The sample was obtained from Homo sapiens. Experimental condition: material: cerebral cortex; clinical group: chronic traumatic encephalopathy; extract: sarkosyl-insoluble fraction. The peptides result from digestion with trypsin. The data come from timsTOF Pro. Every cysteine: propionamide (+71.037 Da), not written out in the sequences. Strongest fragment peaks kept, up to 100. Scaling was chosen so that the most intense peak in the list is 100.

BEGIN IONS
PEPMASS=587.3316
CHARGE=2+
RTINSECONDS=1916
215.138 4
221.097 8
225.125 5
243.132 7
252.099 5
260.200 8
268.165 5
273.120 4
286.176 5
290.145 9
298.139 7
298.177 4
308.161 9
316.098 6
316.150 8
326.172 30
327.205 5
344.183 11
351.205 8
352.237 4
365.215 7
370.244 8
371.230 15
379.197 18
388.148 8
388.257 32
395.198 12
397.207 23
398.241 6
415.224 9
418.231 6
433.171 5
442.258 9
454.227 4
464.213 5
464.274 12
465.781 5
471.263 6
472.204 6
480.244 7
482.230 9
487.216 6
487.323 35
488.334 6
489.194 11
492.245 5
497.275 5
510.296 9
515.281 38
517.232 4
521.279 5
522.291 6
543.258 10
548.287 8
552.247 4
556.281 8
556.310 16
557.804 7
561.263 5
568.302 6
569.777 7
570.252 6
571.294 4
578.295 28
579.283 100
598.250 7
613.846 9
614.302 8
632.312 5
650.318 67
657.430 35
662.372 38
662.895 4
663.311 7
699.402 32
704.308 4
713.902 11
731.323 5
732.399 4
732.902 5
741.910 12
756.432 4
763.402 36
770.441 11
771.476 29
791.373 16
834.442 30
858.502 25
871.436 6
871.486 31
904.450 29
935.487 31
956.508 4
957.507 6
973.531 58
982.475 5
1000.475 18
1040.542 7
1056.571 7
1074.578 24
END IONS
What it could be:
1. VTDSNAVVQLK | 0.99
Calculated monoisotopic mass: 1172.6401 Da
Intensity explained: 25%
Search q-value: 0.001
Protein: Cytoskeleton-associated protein 5 (CKAP5, Q14008)
Precursor neutral mass: 1172.649 Da
Marked peaks: 260.20 y2 | 273.12 internal-SNA | 298.14 b3-H2O | 316.15 b3 | 327.21 internal-VVQ | 370.24 y3-H2O | 371.23 y3-NH3 | 388.15 internal-DSNA | 388.26 y3 | 398.24 internal-AVVQ | 487.32 y4 | 517.23 b5 | 570.25 b6-H2O | 657.43 y6 | 771.48 y7 | 858.50 y8 | 956.51 y9-NH3 | 973.53 y9 | 1056.57 y10-H2O | 1074.58 y10